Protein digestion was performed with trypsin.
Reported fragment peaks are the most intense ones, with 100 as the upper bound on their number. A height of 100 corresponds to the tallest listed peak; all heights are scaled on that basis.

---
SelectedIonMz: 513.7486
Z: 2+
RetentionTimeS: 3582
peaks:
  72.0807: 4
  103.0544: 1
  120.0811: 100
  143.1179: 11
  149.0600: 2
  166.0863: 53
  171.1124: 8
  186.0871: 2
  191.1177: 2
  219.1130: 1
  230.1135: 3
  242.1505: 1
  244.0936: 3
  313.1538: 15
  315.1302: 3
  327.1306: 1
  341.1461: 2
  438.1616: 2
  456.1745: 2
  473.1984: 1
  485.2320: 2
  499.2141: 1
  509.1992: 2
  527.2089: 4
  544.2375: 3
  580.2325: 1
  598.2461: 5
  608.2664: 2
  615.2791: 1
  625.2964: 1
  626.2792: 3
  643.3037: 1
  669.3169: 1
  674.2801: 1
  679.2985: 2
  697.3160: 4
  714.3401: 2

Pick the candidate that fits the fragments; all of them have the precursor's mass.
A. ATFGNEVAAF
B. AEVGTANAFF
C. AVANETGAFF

Option: C; peptide: AVANETGAFF. The b and y ion matches total 1 for A, 4 for B and 7 for C.

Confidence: 0.99
Explained peaks:
mz,ion
72.0807,Imm-V
120.0811,Imm-F
143.1179,a2
166.0863,y1
171.1124,b2
186.0871,int AN
191.1177,int AF-CO
219.1130,int AF
230.1135,int TGA
242.1505,b3
244.0936,int NE
313.1538,y2
315.1302,int ANE
485.2320,b5
625.2964,b7-H2O
626.2792,b7-NH3
643.3037,b7
697.3160,b8-NH3
714.3401,b8